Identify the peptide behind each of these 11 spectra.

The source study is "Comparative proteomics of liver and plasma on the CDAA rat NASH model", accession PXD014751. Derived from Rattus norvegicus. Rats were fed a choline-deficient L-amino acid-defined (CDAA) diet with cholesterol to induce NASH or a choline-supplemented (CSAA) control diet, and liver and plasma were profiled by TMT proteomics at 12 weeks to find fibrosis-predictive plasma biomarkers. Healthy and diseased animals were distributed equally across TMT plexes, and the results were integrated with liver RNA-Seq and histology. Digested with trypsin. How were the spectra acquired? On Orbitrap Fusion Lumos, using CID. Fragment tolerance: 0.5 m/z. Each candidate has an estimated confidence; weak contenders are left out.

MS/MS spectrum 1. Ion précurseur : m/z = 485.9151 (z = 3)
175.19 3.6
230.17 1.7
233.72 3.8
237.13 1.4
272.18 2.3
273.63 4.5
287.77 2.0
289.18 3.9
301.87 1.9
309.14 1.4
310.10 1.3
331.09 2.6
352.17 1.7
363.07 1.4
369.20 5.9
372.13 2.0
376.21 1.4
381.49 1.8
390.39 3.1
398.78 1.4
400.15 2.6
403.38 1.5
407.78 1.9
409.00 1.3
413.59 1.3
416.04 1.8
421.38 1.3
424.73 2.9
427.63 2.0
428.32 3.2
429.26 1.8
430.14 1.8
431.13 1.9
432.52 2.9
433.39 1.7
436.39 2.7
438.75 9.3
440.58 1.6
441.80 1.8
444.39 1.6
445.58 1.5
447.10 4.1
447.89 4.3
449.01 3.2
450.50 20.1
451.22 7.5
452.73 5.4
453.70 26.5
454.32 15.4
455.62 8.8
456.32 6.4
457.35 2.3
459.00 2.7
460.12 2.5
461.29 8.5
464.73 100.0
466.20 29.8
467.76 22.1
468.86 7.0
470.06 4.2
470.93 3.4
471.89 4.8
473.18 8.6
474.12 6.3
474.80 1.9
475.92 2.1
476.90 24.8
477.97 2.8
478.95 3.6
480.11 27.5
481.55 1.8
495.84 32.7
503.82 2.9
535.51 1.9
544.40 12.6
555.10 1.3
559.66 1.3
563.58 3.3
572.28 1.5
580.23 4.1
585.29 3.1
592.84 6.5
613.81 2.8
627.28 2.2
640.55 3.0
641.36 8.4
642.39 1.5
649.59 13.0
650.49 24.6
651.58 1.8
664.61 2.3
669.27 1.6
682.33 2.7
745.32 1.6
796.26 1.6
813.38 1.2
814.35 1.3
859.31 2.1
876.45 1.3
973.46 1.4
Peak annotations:
y1+: 175.19
y2+: 272.18
y3+: 369.20
y4+: 466.20
y5+: 580.23
b2+: 473.18
b5++: 438.75
b6++: 495.84
b7++: 544.40
b8++: 592.84
b9++: 641.36
b3-NH3+: 585.29
a1+: 289.18
parent-H2O+++: 480.11
Best hit: (tmt)-SREC(cam)NNPPPR
Conf.: 0.99
Cleavages seen: 6 of 9; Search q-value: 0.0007; From protein: Complement component C7 (C7, A0ABK0M8W6); Location: 500-509; Precursor neutral mass: 1454.723 Da

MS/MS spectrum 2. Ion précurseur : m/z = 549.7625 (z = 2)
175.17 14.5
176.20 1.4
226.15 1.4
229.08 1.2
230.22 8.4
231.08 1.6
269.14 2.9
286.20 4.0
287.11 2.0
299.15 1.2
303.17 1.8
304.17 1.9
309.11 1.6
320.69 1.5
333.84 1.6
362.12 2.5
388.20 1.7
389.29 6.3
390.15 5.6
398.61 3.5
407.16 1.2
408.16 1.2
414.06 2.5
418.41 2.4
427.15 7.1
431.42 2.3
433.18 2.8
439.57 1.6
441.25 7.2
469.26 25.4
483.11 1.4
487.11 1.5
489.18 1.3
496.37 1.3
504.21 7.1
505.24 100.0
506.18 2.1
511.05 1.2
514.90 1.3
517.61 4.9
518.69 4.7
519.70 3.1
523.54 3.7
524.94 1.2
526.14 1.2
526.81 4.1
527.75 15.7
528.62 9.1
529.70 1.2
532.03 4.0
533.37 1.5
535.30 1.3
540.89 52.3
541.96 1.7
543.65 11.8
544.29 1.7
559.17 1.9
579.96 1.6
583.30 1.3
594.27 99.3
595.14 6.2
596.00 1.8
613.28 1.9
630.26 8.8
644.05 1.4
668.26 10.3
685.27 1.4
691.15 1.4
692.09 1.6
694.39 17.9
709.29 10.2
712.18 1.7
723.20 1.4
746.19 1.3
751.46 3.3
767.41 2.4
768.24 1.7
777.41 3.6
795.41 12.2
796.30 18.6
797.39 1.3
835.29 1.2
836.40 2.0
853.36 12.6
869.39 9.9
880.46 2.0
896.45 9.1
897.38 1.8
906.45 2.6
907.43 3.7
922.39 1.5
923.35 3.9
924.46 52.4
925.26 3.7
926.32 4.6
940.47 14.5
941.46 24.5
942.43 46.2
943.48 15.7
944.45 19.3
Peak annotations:
y1+: 175.17
y5+: 594.27
y6+: 709.29
b1+: 390.15
b2+: 505.24
b3+: 668.26
b4+: 796.30
b5+: 853.36
b6+: 924.46
y3-NH3+: 286.20
b6-H2O+: 906.45
b6-NH3+: 907.43
a1+: 362.12
parent-H2O++: 540.89
b2+ 13C: 506.18
y5+ 13C: 595.14
b4+ 13C: 797.39
Best hit: (tmt)-C(cam)DYQGAR
Conf.: 0.99
Cleavages seen: 6 of 6; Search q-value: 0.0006; From protein: Haloacid dehalogenase-like hydrolase domain-containing protein 3 (Hdhd3, A6J7V3); Location: 196-202; Precursor neutral mass: 1097.510 Da

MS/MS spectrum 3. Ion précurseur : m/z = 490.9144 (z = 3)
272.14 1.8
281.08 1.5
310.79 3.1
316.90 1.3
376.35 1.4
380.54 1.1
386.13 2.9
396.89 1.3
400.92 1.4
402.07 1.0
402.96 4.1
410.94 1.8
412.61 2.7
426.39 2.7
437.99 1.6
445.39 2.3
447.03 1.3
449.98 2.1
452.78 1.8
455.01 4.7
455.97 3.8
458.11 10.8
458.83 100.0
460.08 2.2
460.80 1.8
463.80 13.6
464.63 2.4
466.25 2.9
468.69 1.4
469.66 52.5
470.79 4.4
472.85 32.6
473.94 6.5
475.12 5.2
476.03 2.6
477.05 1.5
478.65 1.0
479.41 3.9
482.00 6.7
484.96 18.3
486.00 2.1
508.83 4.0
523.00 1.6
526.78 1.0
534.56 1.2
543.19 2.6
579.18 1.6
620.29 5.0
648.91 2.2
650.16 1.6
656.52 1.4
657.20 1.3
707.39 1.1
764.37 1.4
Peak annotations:
y3+: 386.13
y5+: 620.29
y5++: 310.79
b6++: 426.39
b10++: 648.91
parent-H2O+++: 484.96
Best hit: (tmt)-M(ox)TTANSPHNPR
Conf.: 0.90
Cleavages seen: 3 of 10; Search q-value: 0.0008; Precursor neutral mass: 1469.721 Da

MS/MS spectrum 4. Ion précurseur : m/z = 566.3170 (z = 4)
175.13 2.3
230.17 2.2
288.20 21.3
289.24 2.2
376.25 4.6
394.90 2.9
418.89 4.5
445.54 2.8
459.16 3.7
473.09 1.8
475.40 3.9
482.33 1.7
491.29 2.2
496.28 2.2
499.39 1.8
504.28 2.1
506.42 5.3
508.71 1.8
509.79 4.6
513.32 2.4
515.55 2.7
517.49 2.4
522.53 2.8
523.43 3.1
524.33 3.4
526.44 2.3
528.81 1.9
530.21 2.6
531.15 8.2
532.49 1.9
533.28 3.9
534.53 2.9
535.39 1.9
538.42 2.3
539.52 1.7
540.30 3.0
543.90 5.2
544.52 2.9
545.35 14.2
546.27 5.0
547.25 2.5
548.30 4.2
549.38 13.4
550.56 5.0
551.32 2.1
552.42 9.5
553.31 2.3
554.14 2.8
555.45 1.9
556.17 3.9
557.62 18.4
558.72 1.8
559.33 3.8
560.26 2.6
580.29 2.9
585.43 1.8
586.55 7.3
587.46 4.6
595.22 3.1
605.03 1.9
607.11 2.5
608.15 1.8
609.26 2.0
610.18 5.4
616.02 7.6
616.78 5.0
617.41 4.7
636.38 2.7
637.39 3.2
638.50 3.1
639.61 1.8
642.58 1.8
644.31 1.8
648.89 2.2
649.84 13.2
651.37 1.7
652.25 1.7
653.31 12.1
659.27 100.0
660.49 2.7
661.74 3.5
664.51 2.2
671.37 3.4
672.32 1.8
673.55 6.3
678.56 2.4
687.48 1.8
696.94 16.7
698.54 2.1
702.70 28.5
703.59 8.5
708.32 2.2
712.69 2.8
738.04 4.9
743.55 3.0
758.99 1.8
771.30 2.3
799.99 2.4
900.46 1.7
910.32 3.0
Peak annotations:
y1+: 175.13
y2+: 288.20
y4+: 504.28
y7++: 552.42
b9+++: 549.38
b13+++: 696.94
b3+ or b12+++: 659.27
Best hit: (tmt)-IRC(cam)EELEK(tmt)EISELR
Conf.: 0.99
Cleavages seen: 5 of 13; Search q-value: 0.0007; Precursor neutral mass: 2261.239 Da

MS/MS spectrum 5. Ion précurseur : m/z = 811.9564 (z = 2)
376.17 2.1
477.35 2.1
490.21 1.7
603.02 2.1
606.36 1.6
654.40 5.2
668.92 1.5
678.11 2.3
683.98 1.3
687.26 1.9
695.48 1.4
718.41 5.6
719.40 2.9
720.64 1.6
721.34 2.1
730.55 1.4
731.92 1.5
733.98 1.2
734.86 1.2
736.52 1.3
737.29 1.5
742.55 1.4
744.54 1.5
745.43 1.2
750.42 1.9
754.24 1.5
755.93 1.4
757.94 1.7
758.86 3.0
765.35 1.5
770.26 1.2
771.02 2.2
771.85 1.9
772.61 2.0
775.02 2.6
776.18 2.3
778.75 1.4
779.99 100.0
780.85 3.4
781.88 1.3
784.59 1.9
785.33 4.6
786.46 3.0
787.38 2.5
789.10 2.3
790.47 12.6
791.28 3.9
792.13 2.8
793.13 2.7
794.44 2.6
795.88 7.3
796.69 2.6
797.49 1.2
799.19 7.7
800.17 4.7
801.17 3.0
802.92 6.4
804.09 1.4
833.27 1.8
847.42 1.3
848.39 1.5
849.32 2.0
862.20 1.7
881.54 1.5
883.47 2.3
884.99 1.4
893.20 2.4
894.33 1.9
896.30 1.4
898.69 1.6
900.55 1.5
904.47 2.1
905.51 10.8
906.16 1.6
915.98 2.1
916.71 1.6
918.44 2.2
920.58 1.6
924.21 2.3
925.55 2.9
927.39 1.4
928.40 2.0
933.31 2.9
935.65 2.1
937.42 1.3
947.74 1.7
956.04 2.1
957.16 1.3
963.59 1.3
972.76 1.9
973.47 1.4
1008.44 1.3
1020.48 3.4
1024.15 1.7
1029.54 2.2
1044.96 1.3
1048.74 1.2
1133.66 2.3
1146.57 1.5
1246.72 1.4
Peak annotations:
y1+: 376.17
y2+: 477.35
y4+: 719.40
y6+: 905.51
y7+: 1020.48
y8+: 1133.66
b4+: 718.41
b6+: 904.47
parent-H2O++: 802.92
Best hit: (tmt)-M(ox)LLDGEIETK(tmt)
Conf.: 0.90
Cleavages seen: 6 of 9; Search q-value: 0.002; Precursor neutral mass: 1621.898 Da

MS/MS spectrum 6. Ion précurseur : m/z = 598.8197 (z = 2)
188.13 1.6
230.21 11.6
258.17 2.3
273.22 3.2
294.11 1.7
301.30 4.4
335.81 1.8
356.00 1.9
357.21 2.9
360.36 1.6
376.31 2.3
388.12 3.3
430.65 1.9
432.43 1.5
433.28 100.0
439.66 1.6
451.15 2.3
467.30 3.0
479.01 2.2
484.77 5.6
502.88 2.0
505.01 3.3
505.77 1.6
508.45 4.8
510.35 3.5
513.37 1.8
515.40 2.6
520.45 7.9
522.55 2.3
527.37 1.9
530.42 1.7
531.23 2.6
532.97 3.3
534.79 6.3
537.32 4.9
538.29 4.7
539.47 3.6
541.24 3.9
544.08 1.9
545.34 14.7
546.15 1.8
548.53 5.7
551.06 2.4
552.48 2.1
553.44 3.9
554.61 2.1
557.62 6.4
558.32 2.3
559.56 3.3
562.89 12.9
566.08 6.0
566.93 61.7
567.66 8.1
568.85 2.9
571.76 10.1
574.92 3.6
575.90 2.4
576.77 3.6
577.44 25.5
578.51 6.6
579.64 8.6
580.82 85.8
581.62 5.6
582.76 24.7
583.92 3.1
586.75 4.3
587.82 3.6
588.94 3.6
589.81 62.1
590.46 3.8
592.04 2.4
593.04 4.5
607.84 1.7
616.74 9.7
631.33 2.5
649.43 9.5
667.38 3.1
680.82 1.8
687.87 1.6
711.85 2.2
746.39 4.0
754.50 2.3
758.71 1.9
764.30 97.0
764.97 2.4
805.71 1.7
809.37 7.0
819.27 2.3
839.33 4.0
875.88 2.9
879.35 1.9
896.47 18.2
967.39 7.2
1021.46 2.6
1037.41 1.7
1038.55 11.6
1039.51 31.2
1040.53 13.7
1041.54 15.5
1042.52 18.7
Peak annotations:
y1+: 376.31
y2+: 433.28
y4+: 649.43
y5+: 809.37
y6+: 896.47
b1+: 301.30
b5+: 764.30
b5-H2O+: 746.39
a1+: 273.22
parent-H2O++: 589.81
Best hit: (tmt)-ASC(cam)TDGK(tmt)
Conf.: 0.95
Cleavages seen: 5 of 6; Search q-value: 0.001; Precursor neutral mass: 1195.625 Da

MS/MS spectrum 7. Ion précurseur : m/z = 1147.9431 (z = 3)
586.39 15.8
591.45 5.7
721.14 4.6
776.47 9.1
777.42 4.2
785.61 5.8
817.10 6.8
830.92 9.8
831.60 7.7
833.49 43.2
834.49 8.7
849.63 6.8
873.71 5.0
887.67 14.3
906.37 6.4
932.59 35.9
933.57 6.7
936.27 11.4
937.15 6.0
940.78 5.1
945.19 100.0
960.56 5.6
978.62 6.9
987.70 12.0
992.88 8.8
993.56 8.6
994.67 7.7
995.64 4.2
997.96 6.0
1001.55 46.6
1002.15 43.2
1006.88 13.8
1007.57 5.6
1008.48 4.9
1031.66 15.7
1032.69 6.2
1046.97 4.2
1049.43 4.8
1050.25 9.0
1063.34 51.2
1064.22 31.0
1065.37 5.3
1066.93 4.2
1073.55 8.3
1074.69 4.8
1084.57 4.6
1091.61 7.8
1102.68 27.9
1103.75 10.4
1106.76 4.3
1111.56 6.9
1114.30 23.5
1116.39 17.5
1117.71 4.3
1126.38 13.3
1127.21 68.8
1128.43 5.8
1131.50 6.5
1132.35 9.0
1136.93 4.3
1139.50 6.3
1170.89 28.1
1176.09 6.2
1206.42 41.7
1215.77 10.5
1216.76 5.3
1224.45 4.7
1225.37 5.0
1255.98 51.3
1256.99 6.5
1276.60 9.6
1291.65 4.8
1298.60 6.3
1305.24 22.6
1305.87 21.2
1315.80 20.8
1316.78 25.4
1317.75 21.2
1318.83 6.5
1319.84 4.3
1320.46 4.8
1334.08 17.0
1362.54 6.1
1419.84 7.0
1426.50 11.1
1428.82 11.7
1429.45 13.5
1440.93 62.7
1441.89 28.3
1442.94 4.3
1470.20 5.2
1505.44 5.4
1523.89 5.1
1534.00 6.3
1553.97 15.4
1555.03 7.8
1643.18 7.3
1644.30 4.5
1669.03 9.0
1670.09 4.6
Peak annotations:
y4+: 591.45
y6+: 776.47
y7+: 833.49
y8+: 932.59
y9+: 1031.66
y10+: 1102.68
y11+: 1215.77
y13+: 1440.93
y14+: 1553.97
y15+: 1669.03
y21++: 1176.09
y26++: 1428.82
b3+: 586.39
b7+: 978.62
b8+: 1091.61
b12+: 1523.89
b13++: 830.92
b14++: 887.67
b15++: 945.19
b16++: 1001.55
b17++: 1050.25
b18++: 1114.30
b19++: 1170.89
b20++: 1206.42
b21++: 1255.98
b22++: 1305.24
b23++: 1334.08
b25++: 1426.50
b27++: 1505.44
b28++: 1534.00
b8-H2O+: 1073.55
b10+ or y23++: 1276.60
y7+ 13C: 834.49
y8+ 13C: 933.57
y9+ 13C: 1032.69
b8-H2O+ 13C: 1074.69
y10+ 13C: 1103.75
y11+ 13C: 1216.76
y13+ 13C: 1441.89
y14+ 13C: 1555.03
y15+ 13C: 1670.09
Best hit: (tmt)-LQDAFSSIGQSC(cam)HLDLPQIAVVGGQSAGK(tmt)
Conf.: 0.99
Cleavages seen: 18 of 28; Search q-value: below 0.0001; From protein: Dynamin-2 (Dnm2, P39052); Location: 16-44; Precursor neutral mass: 3440.807 Da

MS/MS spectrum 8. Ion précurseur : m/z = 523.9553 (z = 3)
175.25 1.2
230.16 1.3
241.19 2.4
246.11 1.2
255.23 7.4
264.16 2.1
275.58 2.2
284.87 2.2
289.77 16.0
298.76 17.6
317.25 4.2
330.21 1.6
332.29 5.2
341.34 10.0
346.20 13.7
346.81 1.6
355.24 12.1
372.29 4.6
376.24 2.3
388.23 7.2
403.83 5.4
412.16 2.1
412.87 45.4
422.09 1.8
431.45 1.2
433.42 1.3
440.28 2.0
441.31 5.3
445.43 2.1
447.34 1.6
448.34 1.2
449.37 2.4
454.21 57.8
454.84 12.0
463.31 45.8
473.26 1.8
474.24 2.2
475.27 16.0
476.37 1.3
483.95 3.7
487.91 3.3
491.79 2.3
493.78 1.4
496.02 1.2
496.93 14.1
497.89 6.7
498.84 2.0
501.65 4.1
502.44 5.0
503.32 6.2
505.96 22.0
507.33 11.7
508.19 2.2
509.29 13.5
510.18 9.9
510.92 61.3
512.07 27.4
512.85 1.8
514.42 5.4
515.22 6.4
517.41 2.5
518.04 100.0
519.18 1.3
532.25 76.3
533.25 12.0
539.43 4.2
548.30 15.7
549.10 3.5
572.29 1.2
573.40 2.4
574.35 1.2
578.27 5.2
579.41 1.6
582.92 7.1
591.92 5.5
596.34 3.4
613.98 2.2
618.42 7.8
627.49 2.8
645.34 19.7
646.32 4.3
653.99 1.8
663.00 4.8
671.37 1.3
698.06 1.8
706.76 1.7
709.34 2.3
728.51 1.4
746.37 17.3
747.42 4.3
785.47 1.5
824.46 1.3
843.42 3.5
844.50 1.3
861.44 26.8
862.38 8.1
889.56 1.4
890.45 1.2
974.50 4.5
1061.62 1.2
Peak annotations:
y3+: 317.25
y4+: 388.23
y5+: 475.27
y6+: 532.25
y7+: 645.34
y8+: 746.37
y9+: 861.44
y10+: 974.50
y10++: 487.91
b2+: 372.29
b3+: 509.29
b3++: 255.23
b4+: 596.34
b4++: 298.76
b5+: 709.34
b6++: 412.87
b7++: 463.31
b9++: 548.30
b10++: 591.92
b12++: 663.00
y6-NH3+: 515.22
y9-H2O+: 843.42
b4-H2O+: 578.27
b4-H2O++: 289.77
b7-H2O++: 454.21
b8-H2O++: 510.92
b5++ or b2-NH3+: 355.24
parent-H2O+++: 518.04
y5+ 13C: 476.37
y6+ 13C: 533.25
b4-H2O+ 13C: 579.41
y7+ 13C: 646.32
y8+ 13C: 747.42
y9-H2O+ 13C: 844.50
y9+ 13C: 862.38
Best hit: (tmt)-AAHSIDTLGSAAAR
Conf.: 0.99
Cleavages seen: 11 of 13; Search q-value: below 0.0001; From protein: Acyl-CoA dehydrogenase family member 11 (Acad11, B3DMA2); Location: 690-703; Precursor neutral mass: 1568.844 Da

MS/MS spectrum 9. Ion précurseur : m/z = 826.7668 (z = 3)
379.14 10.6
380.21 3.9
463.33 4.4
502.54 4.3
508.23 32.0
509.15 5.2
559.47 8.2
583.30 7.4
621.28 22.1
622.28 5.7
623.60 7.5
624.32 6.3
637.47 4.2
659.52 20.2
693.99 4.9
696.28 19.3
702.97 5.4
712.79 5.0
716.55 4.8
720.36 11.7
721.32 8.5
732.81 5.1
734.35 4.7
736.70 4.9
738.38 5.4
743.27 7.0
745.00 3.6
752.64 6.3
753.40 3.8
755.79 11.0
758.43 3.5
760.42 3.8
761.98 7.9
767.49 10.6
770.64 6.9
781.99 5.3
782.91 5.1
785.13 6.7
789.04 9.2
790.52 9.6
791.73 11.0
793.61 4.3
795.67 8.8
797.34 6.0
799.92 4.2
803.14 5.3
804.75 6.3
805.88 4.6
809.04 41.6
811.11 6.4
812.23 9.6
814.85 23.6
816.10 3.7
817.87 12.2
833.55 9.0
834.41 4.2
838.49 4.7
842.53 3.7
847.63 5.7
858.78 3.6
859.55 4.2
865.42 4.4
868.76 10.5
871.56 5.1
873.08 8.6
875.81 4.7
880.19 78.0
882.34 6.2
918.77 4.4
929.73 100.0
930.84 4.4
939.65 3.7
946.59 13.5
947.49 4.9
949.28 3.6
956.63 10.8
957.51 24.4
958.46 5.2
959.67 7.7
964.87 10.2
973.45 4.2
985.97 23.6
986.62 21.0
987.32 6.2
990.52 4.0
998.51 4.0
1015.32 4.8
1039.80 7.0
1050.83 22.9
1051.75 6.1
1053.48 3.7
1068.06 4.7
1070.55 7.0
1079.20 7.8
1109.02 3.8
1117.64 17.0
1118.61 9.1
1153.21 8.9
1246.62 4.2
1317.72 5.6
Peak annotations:
y3+: 379.14
y4+: 508.23
y5+: 621.28
y6+: 720.36
y7+: 833.55
y8+: 946.59
b8+: 1117.64
b8++: 559.47
b9+: 1246.62
b10+: 1317.72
b10++: 659.52
b14++: 880.19
b15++: 929.73
b16++: 985.97
b17++: 1050.83
y3+ 13C: 380.21
y4+ 13C: 509.15
y5+ 13C: 622.28
y7+ 13C: 834.41
b8+ 13C: 1118.61
Best hit: (tmt)-ETQEETGIEASQLIVLEGFR
Conf.: 0.99
Cleavages seen: 9 of 19; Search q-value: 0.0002; From protein: Bis(5'-nucleosyl)-tetraphosphatase [asymmetrical] (Nudt2, Q6PEC0); Location: 58-77; Precursor neutral mass: 2477.279 Da

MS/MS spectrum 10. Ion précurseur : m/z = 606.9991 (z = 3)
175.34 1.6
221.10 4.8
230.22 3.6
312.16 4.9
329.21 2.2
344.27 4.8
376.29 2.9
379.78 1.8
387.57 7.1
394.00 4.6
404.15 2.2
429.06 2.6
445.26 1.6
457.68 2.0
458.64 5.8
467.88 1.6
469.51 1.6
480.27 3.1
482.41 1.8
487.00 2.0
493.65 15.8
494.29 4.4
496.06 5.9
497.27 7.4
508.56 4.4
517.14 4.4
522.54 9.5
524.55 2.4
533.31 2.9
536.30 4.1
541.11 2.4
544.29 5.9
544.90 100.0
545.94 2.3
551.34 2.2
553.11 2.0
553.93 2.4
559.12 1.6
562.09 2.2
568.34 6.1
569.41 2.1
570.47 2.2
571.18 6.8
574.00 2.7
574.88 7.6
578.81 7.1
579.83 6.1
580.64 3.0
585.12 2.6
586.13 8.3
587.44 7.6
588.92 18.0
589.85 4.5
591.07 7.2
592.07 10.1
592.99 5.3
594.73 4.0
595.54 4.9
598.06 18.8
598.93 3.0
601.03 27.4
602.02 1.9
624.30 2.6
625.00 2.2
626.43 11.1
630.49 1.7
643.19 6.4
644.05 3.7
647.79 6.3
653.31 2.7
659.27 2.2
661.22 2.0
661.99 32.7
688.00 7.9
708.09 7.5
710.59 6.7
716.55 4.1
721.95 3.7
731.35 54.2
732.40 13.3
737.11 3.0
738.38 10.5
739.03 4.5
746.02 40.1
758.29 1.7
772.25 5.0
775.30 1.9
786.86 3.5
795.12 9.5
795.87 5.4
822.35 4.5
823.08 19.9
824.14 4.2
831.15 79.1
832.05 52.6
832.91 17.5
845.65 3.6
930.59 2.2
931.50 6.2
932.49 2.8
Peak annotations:
y3+: 329.21
y5+: 497.27
y6+: 568.34
y7+: 731.35
y13++: 738.38
b1+: 344.27
b7++: 544.90
b8++: 626.43
b9++: 661.99
b11++: 746.02
b13++: 823.08
parent-H2O+++: 601.03
y6+ 13C: 569.41
y7+ 13C: 732.40
Best hit: (tmt)-NTGGK(tmt)GDYAPAPGR
Conf.: 0.99
Cleavages seen: 6 of 13; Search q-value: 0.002; Precursor neutral mass: 1817.975 Da

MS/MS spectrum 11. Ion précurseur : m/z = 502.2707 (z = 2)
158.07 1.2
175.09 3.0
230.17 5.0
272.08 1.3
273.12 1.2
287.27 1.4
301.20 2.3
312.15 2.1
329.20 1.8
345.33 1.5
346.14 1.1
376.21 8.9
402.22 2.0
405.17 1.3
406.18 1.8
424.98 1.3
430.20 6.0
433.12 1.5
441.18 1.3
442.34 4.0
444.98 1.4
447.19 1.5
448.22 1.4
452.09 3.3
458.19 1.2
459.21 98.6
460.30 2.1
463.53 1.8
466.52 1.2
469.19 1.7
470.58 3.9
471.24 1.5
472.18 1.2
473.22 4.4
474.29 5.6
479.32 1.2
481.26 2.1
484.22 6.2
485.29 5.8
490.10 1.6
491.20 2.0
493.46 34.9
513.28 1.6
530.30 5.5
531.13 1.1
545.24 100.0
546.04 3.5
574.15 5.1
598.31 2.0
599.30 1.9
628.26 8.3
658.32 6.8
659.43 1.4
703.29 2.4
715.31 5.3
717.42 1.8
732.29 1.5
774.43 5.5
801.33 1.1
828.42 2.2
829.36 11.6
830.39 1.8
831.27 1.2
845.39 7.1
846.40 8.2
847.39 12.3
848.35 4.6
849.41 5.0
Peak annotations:
y1+: 175.09
y4+: 459.21
y4++: 230.17
y6+: 703.29
b1+: 301.20
b2+: 430.20
b3+: 545.24
b4+: 658.32
b5+: 715.31
b6+: 829.36
a2+: 402.22
parent-H2O++: 493.46
y4+ 13C: 460.30
b4+ 13C: 659.43
b6+ 13C: 830.39
Best hit: (tmt)-AEDLGNR
Conf.: 0.98
Cleavages seen: 6 of 6; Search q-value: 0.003; Precursor neutral mass: 1002.527 Da